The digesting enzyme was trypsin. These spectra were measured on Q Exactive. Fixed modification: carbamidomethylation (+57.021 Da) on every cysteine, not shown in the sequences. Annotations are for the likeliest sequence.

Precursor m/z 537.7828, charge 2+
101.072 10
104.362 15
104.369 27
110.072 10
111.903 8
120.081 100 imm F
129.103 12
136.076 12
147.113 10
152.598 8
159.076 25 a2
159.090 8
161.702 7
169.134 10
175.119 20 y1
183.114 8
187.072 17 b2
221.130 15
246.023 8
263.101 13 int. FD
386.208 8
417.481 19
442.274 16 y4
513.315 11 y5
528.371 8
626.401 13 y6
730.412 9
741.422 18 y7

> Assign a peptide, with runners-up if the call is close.
DAFDIAPGIR (99%)

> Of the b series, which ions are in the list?
b2.

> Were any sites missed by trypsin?
It has none.